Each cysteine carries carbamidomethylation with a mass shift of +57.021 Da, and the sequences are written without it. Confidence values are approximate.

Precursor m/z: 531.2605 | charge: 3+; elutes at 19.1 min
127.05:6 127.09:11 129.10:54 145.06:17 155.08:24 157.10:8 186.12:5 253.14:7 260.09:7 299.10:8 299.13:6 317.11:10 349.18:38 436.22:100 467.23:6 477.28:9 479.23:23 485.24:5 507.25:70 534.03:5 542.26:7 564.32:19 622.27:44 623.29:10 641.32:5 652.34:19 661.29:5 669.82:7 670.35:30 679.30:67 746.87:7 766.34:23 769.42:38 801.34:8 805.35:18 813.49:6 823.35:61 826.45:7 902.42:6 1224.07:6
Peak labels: 349.18 is y3+ +SSR, 436.22 is y4+ +S, 507.25 is y5+ +A, 622.27 is y6+ +D, 679.30 is y7+ +G, 766.34 is y8+ +S, 823.35 is y9+ +G, 670.35 is b8+, 769.42 is b9+ +V, 826.45 is b10+ +G, 661.29 is y7-H2O+, 805.35 is y9-H2O+, 652.34 is b8-H2O+, 127.05 is int(GS-H2O), 127.09 is int(GP-CO), 129.10 is int(VG-CO), 145.06 is int(GS), 155.08 is int(GP), 157.10 is int(VG), 260.09 is int(SGD), 299.13 is int(PGGS), 317.11 is int(GSGD)
Likeliest peptide: KVGPGGSSVGSGDASSSR
Posterior probability: 90%
Elemental formula: C62H106N22O27; Calculated monoisotopic mass: 1590.7598 Da; Share of listed intensity explained: 82%; From protein: E3 ubiquitin-protein ligase TRIM41 (TRIM41, Q8WV44); Position in protein: 512-529; Residues the ladder does not order: K1-S8, S16-R18

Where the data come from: The sample derives from Homo sapiens. Ions fragmented via HCD.